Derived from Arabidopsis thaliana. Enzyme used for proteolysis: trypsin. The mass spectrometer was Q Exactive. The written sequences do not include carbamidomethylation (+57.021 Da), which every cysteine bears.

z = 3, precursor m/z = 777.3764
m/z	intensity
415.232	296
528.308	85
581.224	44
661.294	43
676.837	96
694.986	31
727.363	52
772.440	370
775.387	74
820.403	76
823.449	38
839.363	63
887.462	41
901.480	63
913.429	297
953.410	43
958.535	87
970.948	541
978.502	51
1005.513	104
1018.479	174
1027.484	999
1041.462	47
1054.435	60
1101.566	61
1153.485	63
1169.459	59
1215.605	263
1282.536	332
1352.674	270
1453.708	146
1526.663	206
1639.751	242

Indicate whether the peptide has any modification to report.
No, there is none to report.

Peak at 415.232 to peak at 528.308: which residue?
The two peaks differ by 113.076; this matches leucine or isoleucine (L/I), residue mass 113.084.

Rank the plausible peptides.
- YIIDGEWTHNEAEPFIGPNK [confident, 99%]

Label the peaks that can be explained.
1027.484: y18 2+ | 970.948: y17 2+ | 772.440: y7 | 913.429: y16 2+ | 415.232: y4 | 1352.674: y12 | 1215.605: y11 | 1018.479: y18-H2O 2+ | 1453.708: y13 | 676.837: y12 2+ | 528.308: y5 | 820.403: y14 2+ | 901.480: y8 | 1101.566: y10 | 727.363: y13 2+

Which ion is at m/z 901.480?
At m/z 901.480: y8, corresponding to the last 8 residues (EPFIGPNK), charge 1+.

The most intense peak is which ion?
m/z 1027.484, ion y18 2+, the last 18 residues (IDGEWTHNEAEPFIGPNK), charge 2+.

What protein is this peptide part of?
Phosphoglucan phosphatase DSP4, chloroplastic (DSP4, Q9FEB5), residues 308 to 327; it is shared, with other genes numbering 3.